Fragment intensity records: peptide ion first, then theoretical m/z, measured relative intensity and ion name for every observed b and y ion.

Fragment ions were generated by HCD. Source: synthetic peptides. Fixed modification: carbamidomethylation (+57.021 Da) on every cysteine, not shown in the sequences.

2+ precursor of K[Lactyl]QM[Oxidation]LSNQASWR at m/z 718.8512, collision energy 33
175.1190[57][y1] 329.1819[67][b2] 361.1983[14][y2] 448.2303[36][y3] 476.2173[32][b3]
519.2674[31][y4] 589.3014[8][b4] 647.3260[10][y5] 676.3334[7][b5] 761.3689[36][y6]
848.4009[100][y7] 961.4850[71][y8] 1108.5204[66][y9] 1236.5790[9][y10]

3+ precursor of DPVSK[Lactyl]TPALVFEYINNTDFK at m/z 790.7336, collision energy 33
147.1128[29][y1] 213.0870[29][b2] 294.1812[50][y2] 300.1554[7][b5++] 312.1554[20][b3]
399.2056[11][b7++] 409.2082[25][y3] 434.7242[26][b8++] 491.2662[18][b9++] 510.2558[19][y4]
540.8004[11][b10++] 599.3035[24][b5] 624.2988[30][y5] 700.3512[88][b6] 738.3417[100][y6]
851.4258[70][y7] 868.4411[57][b8] 981.5251[77][b9] 1014.4891[93][y8] 1080.5935[45][b10]
1143.5317[43][y9] 1290.6001[46][y10] 1356.7046[8][b12] 1389.6685[9][y11]

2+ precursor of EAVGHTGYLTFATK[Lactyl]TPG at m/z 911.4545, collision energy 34
173.0921[100][y2] 201.0870[4][b2] 274.1397[23][y3] 474.2558[3][y4] 494.2358[10][b5]
515.2536[3][b10++] 595.2834[15][b6] 815.3682[19][b8] 928.4523[27][b9] 1029.5000[19][b10]
1176.5684[17][b11] 1247.6055[21][b12] 1348.6532[16][b13] 1548.7693[4][b14] 1649.8170[5][b15]

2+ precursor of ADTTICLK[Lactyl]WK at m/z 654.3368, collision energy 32
147.1128[100][y1] 187.0713[89][b2] 288.1190[23][b3] 333.1921[68][y2] 389.1667[15][b4]
502.2508[7][b5] 533.3082[57][y3] 646.3923[53][y4] 975.4816[1][b8]

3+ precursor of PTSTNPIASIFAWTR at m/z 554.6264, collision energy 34
175.1190[16][y1] 199.1077[4][b2] 276.1666[6][y2] 286.1397[2][b3] 387.1874[4][b4]
462.2459[21][y3] 501.2303[100][b5] 533.2831[37][y4] 598.2831[14][b6] 680.3515[90][y5]
711.3672[5][b7] 782.4043[2][b8] 793.4355[14][y6] 869.4363[3][b9] 880.4676[42][y7]
951.5047[96][y8] 982.5204[1][b10] 1064.5887[2][y9]

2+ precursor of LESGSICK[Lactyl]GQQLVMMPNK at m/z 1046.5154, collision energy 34
147.1128[7][y1] 243.1339[16][b2] 261.1557[16][y2] 330.1660[3][b3] 358.2085[100][y3]
474.2195[3][b5] 489.2490[30][y4] 620.2895[18][y5] 719.3578[10][y6] 832.4420[6][y7]
960.5005[5][y8] 1004.4717[2][b9] 1088.5591[2][y9] 1145.5806[12][y10] 1345.6967[5][y11]

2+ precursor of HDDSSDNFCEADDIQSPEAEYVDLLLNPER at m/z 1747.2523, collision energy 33
175.1190[28][y1] 253.0931[44][b2] 368.1201[26][b3] 401.2143[75][y3] 455.1521[16][b4]
515.2573[62][y4] 542.1841[11][b5] 628.3413[48][y5] 657.2111[71][b6] 741.4254[34][y6]
771.2540[28][b7] 854.5094[100][y7] 918.3224[33][b8] 969.5364[33][y8] 1068.6047[25][y9]
1078.3530[24][b9] 1207.3956[26][b10] 1231.6681[26][y10] 1278.4327[11][b11] 1360.7107[20][y11]
1393.4597[18][b12] 1431.7478[19][y12] 1508.4867[26][b13] 1621.5707[11][b14] 1657.8431[49][y14]
1744.8752[20][y15] 1749.6293[10][b15] 1836.6614[12][b16] 1872.9338[12][y16] 1986.0178[12][y17]

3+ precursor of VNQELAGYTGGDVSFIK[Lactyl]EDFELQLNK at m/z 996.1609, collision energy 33
147.1128[100][y1] 261.1557[84][y2] 342.1772[33][b3] 374.2398[63][y3] 471.2198[29][b4]
502.2984[50][y4] 584.3038[28][b5] 615.3824[42][y5] 712.3624[36][b7] 744.4250[35][y6]
875.4258[36][b8] 891.4935[53][y7] 1006.5204[55][y8] 1135.5630[86][y9] 1335.6791[100][y10]
1363.6635[53][b24++]

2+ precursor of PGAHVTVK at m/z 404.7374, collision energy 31
147.1128[100][y1] 155.0815[50][b2] 182.0924[2][b4++] 226.1186[15][b3] 246.1812[7][y2]
282.1505[23][b6++] 292.1818[2][y5++] 327.7003[8][y6++] 347.2289[53][y3] 363.1775[14][b4]
446.2973[6][y4] 462.2459[16][b5] 563.2936[16][b6] 583.3562[10][y5] 654.3933[17][y6]
662.3621[9][b7] 711.4148[41][y7]

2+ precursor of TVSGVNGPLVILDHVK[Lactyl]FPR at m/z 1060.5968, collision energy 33
175.1190[17][y1] 201.1234[24][b2] 272.1717[28][y2] 288.1554[5][b3] 345.1768[18][b4]
419.2401[28][y3] 444.2453[6][b5] 558.2882[3][b6] 598.8430[3][y9++] 615.3097[6][b7]
619.3562[24][y4] 648.3771[5][y10++] 718.4246[17][y5] 753.4456[10][y12++] 781.9563[13][y13++]
838.9778[6][y14++] 855.4835[100][y6] 960.5387[8][y17++] 970.5105[45][y7] 1083.5946[66][y8]
1196.6786[96][y9] 1295.7471[37][y10] 1408.8311[6][y11] 1501.8373[4][b15] 1505.8839[44][y12]
1562.9053[45][y13] 1676.9482[37][y14] 1920.0702[4][y17]

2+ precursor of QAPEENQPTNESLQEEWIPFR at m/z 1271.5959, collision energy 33
175.1190[28][y1] 200.1030[6][b2] 322.1874[6][y2] 419.2401[100][y3] 532.3242[19][y4]
718.4035[15][y5] 797.3424[9][b7] 847.4461[14][y6] 976.4887[9][y7] 1104.5472[12][y8]
1217.6313[9][y9] 1304.6633[22][y10] 1433.7059[15][y11] 1547.7489[15][y12] 1648.7965[9][y13]
1745.8494[91][y14] 1987.9508[13][y16]